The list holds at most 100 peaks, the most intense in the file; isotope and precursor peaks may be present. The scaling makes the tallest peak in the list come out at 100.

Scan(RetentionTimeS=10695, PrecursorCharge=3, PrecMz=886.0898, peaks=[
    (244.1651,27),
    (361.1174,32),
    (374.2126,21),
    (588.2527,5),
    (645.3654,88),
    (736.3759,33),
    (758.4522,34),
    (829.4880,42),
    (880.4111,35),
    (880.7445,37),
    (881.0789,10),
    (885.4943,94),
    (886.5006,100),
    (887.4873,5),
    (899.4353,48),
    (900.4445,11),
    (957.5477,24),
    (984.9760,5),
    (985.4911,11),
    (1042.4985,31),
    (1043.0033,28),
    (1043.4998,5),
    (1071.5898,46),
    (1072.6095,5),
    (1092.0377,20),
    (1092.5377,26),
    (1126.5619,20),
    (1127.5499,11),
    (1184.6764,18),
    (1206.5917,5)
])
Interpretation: MNDLVDGC[+57.0215]RVEGAINLYGNNIYR (prob. 0.90)
PTMs: carbamidomethylation on C8
Elemental formula: C112H178N34O37S2
Theoretical neutral mass: 2655.2534 Da
Explained intensity: 39%
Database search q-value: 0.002
Protein match: Phosphate import ATP-binding protein PstB 2 (pstB2, Q88C57)
Protein positions: 79-101
Precursor neutral mass: 2655.248 Da
Fragment annotation: y7 899.4353; p-NH3^3 13C 880.7445; p-NH3^3 880.4111; y6 736.3759; b3 361.1174; y18^2 1042.4985; y18^2 13C 1043.0033; y19^2 13C 1092.5377; y9 1126.5619; y19^2 1092.0377; y7 13C 900.4445; p-NH3^3 13C2 881.0789; y18^2 13C2 1043.4998; y17^2 984.9760
Likely interfering peptide: ITDEELNQAIGTIAQR, 2+, precursor 886.46. Ions: y3 374.2126; b5 588.2527; y6 645.3654; y7 758.4522; y8 829.4880; y9 957.5477; y10 1071.5898; b10 1127.5499; y11 1184.6764

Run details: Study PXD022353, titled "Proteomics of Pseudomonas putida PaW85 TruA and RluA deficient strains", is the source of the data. The material is from Pseudomonas putida KT2440. Sample details: strain: PaW85 (KT2440 isogenic); material: whole cells; genotype: truA deletion; medium: M9 glucose + casamino acids; time: mid-log phase. Proteolytic enzyme: trypsin. MS used: LTQ Orbitrap XL.